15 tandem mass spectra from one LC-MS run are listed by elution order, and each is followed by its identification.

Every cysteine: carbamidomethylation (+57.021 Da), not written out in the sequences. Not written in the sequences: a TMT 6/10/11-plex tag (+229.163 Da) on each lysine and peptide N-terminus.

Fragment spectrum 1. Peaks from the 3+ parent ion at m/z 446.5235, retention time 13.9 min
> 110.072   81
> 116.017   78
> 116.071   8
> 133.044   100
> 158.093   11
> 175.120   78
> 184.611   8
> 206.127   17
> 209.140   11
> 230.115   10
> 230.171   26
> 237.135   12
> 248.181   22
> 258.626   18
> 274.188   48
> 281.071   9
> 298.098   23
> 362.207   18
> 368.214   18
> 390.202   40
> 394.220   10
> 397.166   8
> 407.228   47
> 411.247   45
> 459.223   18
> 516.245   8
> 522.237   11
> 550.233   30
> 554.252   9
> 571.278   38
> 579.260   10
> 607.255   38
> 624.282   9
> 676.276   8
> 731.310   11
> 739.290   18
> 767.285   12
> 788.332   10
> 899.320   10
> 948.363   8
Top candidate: CCGCCHVR (prob. 99%)
Neutral mass: 1336.549 Da
Ion assignments: immonium H = 110.072, immonium C(cam) = 133.044, y1-NH3 = 158.093, y1 = 175.120, y3(2+) = 206.127, internal-HV-CO = 209.140, cleaved tag = 230.171, internal-HV = 237.135, y2 = 274.188, internal-CH = 298.098, a1 = 362.207, b1 = 390.202, y3-NH3 = 394.220, internal-CHV = 397.166, y3 = 411.247, a2 = 522.237, b2 = 550.233, y4-NH3 = 554.252, y4 = 571.278, a3 = 579.260, b3 = 607.255, y5 = 731.310, a4 = 739.290, b4 = 767.285, y6 = 788.332, y7 = 948.363

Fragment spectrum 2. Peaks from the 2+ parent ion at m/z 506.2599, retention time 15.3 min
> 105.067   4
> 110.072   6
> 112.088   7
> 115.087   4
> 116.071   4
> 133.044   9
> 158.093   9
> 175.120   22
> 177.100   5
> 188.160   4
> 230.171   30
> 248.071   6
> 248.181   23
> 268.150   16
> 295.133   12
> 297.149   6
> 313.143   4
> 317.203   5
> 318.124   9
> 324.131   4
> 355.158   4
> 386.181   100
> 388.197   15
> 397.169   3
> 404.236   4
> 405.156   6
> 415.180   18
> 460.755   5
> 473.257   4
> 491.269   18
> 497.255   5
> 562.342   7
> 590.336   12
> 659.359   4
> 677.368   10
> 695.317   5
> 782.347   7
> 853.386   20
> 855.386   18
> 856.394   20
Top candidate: SSSVSCR (prob. 99%)
Neutral mass: 1010.505 Da
Ion assignments: immonium R-NH3 = 112.088, immonium C(cam) = 133.044, y1-NH3 = 158.093, y1 = 175.120, cleaved tag = 230.171, b1 = 317.203, y2-NH3 = 318.124, b2 = 404.236, y3-NH3 = 405.156, b3-H2O = 473.257, b3 = 491.269, parent-H2O(2+) = 497.255, a4 = 562.342, b4 = 590.336, b5-H2O = 659.359, b5 = 677.368, y6 = 695.317

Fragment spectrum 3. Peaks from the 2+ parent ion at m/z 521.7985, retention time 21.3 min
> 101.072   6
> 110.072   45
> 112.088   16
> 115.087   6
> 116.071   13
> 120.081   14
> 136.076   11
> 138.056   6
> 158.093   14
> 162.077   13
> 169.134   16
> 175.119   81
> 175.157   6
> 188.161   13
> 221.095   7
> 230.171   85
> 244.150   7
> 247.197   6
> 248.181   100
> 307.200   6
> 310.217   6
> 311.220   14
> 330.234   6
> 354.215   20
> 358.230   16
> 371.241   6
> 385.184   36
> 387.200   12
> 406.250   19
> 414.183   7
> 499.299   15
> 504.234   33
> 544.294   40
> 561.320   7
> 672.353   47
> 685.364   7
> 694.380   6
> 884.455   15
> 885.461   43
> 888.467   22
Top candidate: QGEQPVR (prob. 90%)
Neutral mass: 1041.582 Da
Ion assignments: immonium Q = 101.072, immonium R-NH3 = 112.088, y1-NH3 = 158.093, y1 = 175.119, cleaved tag = 230.171, a1 = 330.234, y3-NH3 = 354.215, b1 = 358.230, y3 = 371.241, y4 = 499.299, b3 = 544.294, b4 = 672.353, y6 = 685.364

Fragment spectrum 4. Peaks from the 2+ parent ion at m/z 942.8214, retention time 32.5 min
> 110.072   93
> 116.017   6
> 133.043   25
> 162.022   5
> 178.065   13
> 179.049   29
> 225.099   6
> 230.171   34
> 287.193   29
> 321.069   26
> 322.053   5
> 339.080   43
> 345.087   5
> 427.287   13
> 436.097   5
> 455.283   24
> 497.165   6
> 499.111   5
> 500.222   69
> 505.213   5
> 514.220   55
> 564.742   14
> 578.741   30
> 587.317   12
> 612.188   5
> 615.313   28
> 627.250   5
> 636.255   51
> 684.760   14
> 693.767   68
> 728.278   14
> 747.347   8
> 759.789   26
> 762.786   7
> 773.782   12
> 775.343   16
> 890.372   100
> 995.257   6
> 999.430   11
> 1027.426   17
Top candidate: GPACCDHEDDCCC (prob. 99%)
Neutral mass: 1883.628 Da
Ion assignments: immonium H = 110.072, immonium C(cam) = 133.043, y1 = 179.049, cleaved tag = 230.171, b1 = 287.193, y2-H2O = 321.069, y2 = 339.080, a3 = 427.287, internal-CCD = 436.097, b3 = 455.283, internal-DHED = 497.165, y3 = 499.111, b7-H2O(2+) = 505.213, b7(2+) = 514.220, b8(2+) = 578.741, a4 = 587.317, b4 = 615.313, b9-H2O(2+) = 627.250, b9(2+) = 636.255, b10-H2O(2+) = 684.760, b10(2+) = 693.767, a5 = 747.347, b11(2+) = 773.782, b5 = 775.343, b6 = 890.372, a7 = 999.430, b7 = 1027.426

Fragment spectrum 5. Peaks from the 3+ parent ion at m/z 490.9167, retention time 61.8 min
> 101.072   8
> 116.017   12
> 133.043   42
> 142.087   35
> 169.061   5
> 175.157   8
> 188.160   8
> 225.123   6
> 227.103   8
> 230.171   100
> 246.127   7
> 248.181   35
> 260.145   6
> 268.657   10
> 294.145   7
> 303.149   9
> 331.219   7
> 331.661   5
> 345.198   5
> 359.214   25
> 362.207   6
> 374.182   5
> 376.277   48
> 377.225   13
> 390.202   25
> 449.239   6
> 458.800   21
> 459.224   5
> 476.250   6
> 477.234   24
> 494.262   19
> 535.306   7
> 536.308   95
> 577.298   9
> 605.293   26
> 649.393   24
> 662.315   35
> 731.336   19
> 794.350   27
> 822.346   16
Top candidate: CSQGCICK (prob. 99%)
Neutral mass: 1469.728 Da
Ion assignments: immonium Q = 101.072, immonium C(cam) = 133.043, cleaved tag = 230.171, y2-NH3(2+) = 260.145, y2(2+) = 268.657, a1 = 362.207, y1 = 376.277, b1 = 390.202, a2 = 449.239, b2-H2O = 459.224, b2 = 477.234, y2 = 536.308, a3 = 577.298, b3 = 605.293, y3 = 649.393, b4 = 662.315, a5 = 794.350, b5 = 822.346

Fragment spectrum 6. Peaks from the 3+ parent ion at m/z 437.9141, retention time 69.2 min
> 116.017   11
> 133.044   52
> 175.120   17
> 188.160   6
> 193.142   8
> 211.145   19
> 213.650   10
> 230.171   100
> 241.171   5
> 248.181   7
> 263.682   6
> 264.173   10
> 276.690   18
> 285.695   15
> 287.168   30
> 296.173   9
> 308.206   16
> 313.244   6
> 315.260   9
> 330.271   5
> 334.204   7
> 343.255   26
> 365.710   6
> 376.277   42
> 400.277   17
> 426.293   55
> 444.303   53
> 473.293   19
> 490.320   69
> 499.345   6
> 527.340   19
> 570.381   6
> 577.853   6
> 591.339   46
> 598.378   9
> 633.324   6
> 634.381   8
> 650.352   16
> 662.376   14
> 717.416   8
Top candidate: LTM(ox)ACNK (prob. 99%)
Neutral mass: 1310.720 Da
Ion assignments: immonium C(cam) = 133.044, cleaved tag = 230.171, a1 = 315.260, b1 = 343.255, y1 = 376.277, b2-H2O = 426.293, b2 = 444.303, y2-NH3 = 473.293, y2 = 490.320, b3-CH4SO = 527.340, b3 = 591.339, b4-CH4SO = 598.378, y3-NH3 = 633.324, a4 = 634.381, y3 = 650.352, b4 = 662.376

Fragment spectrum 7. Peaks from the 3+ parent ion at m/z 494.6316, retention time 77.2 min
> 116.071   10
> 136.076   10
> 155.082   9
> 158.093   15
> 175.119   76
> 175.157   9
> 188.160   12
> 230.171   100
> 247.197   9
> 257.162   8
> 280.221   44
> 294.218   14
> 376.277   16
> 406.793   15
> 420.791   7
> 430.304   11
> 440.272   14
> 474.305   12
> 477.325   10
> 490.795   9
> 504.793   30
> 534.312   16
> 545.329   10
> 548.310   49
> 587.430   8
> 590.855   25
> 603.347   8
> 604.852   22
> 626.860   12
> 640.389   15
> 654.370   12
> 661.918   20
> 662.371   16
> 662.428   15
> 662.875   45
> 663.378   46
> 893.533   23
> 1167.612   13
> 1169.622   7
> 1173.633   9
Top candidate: YKEESLVR (prob. 99%)
Neutral mass: 1480.873 Da
Ion assignments: immonium Y = 136.076, y1-NH3 = 158.093, y1 = 175.119, cleaved tag = 230.171, y2-NH3 = 257.162, b3(2+) = 440.272, y4 = 474.305, b4(2+) = 504.793, y7(2+) = 545.329, b5(2+) = 548.310, y5 = 603.347, b6(2+) = 604.852

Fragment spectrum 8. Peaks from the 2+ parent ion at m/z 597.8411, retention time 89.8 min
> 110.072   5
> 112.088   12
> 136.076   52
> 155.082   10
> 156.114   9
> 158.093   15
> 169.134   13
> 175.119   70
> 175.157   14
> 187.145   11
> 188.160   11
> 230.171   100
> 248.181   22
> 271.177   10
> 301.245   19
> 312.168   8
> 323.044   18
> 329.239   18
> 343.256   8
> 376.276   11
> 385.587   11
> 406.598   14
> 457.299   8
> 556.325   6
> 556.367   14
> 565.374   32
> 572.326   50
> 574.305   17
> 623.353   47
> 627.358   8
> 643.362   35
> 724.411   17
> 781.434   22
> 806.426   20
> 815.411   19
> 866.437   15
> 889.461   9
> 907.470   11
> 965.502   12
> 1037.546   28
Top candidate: VQDAYTLR (prob. 99%)
Neutral mass: 1193.668 Da
Ion assignments: immonium R-NH3 = 112.088, immonium Y = 136.076, y1-NH3 = 158.093, y1 = 175.119, cleaved tag = 230.171, y2-NH3 = 271.177, a1 = 301.245, b1 = 329.239, b2 = 457.299, b3 = 572.326, y5 = 623.353, b4 = 643.362, b5 = 806.426, y7 = 866.437, b6-H2O = 889.461, b6 = 907.470

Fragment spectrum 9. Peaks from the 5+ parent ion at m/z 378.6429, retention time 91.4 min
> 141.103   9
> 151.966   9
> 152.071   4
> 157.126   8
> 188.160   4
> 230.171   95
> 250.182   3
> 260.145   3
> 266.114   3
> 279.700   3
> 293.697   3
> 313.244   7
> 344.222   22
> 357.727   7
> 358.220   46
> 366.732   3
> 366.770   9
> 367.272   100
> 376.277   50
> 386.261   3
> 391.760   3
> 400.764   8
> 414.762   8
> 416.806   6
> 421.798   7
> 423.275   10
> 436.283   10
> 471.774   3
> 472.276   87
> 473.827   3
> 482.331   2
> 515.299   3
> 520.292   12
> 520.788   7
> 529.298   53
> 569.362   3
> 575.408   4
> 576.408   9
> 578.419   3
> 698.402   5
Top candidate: LRSEIDNVKK (prob. 99%)
Neutral mass: 1888.178 Da
Ion assignments: cleaved tag = 230.171, b2(2+) = 250.182, b3(2+) = 293.697, b4(2+) = 358.220, y2(2+) = 367.272, y1 = 376.277, b5(2+) = 414.762, y3(2+) = 416.806, b6(2+) = 472.276, y4(2+) = 473.827, b2-NH3 = 482.331, b7-H2O(2+) = 520.292, b7-NH3(2+) = 520.788, b7(2+) = 529.298, b3-NH3 = 569.362, b4-NH3 = 698.402

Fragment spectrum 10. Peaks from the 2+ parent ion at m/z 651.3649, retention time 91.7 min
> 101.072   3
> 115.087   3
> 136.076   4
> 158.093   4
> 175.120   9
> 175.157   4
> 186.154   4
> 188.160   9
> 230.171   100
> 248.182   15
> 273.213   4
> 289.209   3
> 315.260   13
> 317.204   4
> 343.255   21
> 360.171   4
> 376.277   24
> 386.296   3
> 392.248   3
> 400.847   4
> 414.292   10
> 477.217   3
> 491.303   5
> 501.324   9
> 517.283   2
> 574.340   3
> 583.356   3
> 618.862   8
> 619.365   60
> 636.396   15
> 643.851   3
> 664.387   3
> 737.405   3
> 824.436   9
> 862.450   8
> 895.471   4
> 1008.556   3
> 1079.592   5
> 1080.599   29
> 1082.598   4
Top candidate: LASYM(ox)DK (prob. 99%)
Neutral mass: 1300.715 Da
Ion assignments: immonium Y = 136.076, cleaved tag = 230.171, a1 = 315.260, b1 = 343.255, y1 = 376.277, a2 = 386.296, b2 = 414.292, y2 = 491.303, b3 = 501.324, y3-CH4SO = 574.340, parent-CH4SO(2+) = 619.365, a4 = 636.396, b4 = 664.387, y4-CH4SO = 737.405, y5-CH4SO = 824.436, b6-CH4SO = 862.450, y6-CH4SO = 895.471

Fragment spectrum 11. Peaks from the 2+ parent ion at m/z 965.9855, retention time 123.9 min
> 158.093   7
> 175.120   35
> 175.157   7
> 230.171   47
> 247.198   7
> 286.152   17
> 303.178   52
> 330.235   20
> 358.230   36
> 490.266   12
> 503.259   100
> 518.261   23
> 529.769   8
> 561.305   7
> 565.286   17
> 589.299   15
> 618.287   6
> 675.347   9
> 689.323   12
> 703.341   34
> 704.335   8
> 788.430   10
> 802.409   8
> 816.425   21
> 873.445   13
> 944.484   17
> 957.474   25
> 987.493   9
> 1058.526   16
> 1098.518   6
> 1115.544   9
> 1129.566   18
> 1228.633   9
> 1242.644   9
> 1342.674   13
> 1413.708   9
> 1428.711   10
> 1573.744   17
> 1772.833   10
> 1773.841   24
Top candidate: QCANLQNAIADAEQR (prob. 99%)
Neutral mass: 1929.956 Da
Ion assignments: y1-NH3 = 158.093, y1 = 175.120, cleaved tag = 230.171, y2-NH3 = 286.152, y2 = 303.178, a1 = 330.235, b1 = 358.230, a2 = 490.266, y4 = 503.259, b2 = 518.261, a3 = 561.305, b3 = 589.299, y5 = 618.287, a4 = 675.347, y6 = 689.323, b4 = 703.341, a5 = 788.430, y7 = 802.409, b5 = 816.425, y8 = 873.445, b6 = 944.484, parent-NH3(2+) = 957.474, y9 = 987.493, b7 = 1058.526, y10-NH3 = 1098.518, y10 = 1115.544, b8 = 1129.566, y11 = 1228.633, b9 = 1242.644, y12 = 1342.674, y13 = 1413.708, b11 = 1428.711, y14 = 1573.744

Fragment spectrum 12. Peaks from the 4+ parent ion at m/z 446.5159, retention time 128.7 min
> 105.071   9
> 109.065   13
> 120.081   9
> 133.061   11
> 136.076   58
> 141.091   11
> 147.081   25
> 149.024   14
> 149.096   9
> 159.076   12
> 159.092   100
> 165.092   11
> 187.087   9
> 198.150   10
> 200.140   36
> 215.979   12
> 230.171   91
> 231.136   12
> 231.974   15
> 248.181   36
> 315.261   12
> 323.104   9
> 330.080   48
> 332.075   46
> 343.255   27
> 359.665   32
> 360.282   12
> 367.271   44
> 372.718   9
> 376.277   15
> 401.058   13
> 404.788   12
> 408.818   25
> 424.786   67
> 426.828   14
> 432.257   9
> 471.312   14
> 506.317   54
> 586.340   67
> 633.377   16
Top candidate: IQDWYDKK (prob. 99%)
Neutral mass: 1782.034 Da
Ion assignments: immonium Y = 136.076, immonium W = 159.092, cleaved tag = 230.171, a1 = 315.261, b1 = 343.255, y2(2+) = 367.271, y1 = 376.277, y3(2+) = 424.786, b2 = 471.312, y4(2+) = 506.317, b3 = 586.340

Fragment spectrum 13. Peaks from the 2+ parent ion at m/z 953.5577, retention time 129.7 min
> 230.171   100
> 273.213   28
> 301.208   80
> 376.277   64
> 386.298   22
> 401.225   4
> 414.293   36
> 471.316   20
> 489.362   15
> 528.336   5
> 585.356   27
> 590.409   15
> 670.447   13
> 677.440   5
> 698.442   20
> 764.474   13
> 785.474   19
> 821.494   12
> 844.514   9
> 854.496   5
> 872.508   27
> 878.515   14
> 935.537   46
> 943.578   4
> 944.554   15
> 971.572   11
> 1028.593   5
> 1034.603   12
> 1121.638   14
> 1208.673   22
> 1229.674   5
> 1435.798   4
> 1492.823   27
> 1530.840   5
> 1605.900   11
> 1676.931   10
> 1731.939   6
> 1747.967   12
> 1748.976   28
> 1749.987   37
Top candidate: AIGGGLSSVGGGSSTIK (prob. 99%)
Neutral mass: 1905.101 Da
Ion assignments: cleaved tag = 230.171, a1 = 273.213, b1 = 301.208, y1 = 376.277, a2 = 386.298, b2 = 414.293, b3 = 471.316, y2 = 489.362, b4 = 528.336, b5 = 585.356, y3 = 590.409, a6 = 670.447, y4 = 677.440, b6 = 698.442, y5 = 764.474, b7 = 785.474, y6 = 821.494, a8 = 844.514, b8-H2O = 854.496, b8 = 872.508, y7 = 878.515, y8 = 935.537, a9 = 943.578, parent-H2O(2+) = 944.554, b9 = 971.572, b10 = 1028.593, y9 = 1034.603, y10 = 1121.638, y11 = 1208.673, b13 = 1229.674, y14 = 1435.798, y15 = 1492.823, b16 = 1530.840, y16 = 1605.900

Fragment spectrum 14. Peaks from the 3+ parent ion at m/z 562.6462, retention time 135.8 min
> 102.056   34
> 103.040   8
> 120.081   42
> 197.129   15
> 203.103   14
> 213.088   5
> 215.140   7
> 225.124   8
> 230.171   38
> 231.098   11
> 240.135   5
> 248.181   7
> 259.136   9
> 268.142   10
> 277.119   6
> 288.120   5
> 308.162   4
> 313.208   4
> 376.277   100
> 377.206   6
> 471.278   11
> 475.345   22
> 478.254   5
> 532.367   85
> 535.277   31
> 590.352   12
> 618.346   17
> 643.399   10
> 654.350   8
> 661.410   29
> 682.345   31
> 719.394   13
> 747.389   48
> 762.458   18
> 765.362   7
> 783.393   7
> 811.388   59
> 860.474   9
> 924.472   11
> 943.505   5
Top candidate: M(ox)TGFELTEGVK (prob. 99%)
Neutral mass: 1684.917 Da
Ion assignments: immonium E = 102.056, immonium F = 120.081, internal-LT-H2O = 197.129, internal-TE-CO = 203.103, internal-TE-H2O = 213.088, internal-LT = 215.140, cleaved tag = 230.171, internal-TE = 231.098, internal-FE = 277.119, internal-TEG = 288.120, y1 = 376.277, b1 = 377.206, b3-CH4SO = 471.278, y2 = 475.345, b2 = 478.254, y3 = 532.367, b3 = 535.277, b4-CH4SO = 618.346, y4-H2O = 643.399, a4 = 654.350, y4 = 661.410, b4 = 682.345, b5-CH4SO = 747.389, y5 = 762.458, a5 = 783.393, b5 = 811.388, b6-CH4SO = 860.474, b6 = 924.472

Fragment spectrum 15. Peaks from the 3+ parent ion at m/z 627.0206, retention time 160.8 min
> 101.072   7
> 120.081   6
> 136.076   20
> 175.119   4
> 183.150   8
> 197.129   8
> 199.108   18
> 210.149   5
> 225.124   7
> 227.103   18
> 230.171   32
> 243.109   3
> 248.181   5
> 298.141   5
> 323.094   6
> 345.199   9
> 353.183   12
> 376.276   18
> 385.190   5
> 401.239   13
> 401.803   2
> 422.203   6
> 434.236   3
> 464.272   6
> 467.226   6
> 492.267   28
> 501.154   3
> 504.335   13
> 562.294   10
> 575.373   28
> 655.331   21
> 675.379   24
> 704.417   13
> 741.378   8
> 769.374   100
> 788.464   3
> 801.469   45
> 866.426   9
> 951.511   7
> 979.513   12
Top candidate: DFYNPLVPEAQK (prob. 99%)
Neutral mass: 1878.040 Da
Ion assignments: immonium Q = 101.072, immonium F = 120.081, immonium Y = 136.076, internal-VP = 197.129, internal-PE-CO = 199.108, internal-PE = 227.103, cleaved tag = 230.171, internal-PEA = 298.141, b1 = 345.199, y1 = 376.276, y5(2+) = 401.239, a2 = 464.272, b2 = 492.267, y2 = 504.335, y3 = 575.373, b3 = 655.331, y4 = 704.417, a4 = 741.378, b4 = 769.374, y5 = 801.469, b5 = 866.426, a6 = 951.511, b6 = 979.513

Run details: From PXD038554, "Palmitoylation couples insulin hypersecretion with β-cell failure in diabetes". The sample derives from Mus musculus. Recorded for this sample: material: pancreatic islets; extract: acyl-RAC palmitoylated protein enrichment. Peptides were produced with trypsin as the protease. Acquisition was done on Q Exactive HF.